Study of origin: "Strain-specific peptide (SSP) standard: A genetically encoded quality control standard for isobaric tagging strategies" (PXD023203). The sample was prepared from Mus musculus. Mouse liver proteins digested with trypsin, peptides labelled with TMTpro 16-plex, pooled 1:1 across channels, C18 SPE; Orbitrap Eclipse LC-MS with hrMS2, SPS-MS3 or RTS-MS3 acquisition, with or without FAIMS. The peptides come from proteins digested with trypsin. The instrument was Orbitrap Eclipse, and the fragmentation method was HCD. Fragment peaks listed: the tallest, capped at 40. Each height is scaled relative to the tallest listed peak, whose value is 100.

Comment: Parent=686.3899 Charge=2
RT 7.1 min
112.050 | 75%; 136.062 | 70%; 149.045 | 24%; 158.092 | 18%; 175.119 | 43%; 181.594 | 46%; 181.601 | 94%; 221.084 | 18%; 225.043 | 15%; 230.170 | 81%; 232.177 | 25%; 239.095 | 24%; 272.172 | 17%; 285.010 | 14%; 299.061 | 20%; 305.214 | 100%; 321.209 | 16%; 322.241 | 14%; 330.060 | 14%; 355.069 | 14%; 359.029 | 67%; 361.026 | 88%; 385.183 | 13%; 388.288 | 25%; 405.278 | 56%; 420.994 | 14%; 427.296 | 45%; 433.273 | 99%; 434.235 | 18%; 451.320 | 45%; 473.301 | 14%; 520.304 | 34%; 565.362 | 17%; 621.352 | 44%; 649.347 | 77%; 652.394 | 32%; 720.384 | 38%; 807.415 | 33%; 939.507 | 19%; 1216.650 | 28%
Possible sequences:
#1 [TMTpro]-QSEASNK[TMTpro] (99%)
Modified residues: a TMTpro tag on the N-terminus and a TMTpro tag on K7 | Calculated mass: 1370.7651 Da | Cleavages seen: 6 of 6 | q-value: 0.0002 | Source protein: Nucleotide sugar transporter SLC35D1 (Slc35d1, A2AKQ0) | Location: 340-346 | Organism: Mus musculus
Peak annotations: cleaved tag at 305.214 | a1 at 405.278 | b1 at 433.273 | y1 at 451.320 | b2 at 520.304 | y2 at 565.362 | a3 at 621.352 | b3 at 649.347 | y3 at 652.394 | b4 at 720.384 | b5 at 807.415 | y6 at 939.507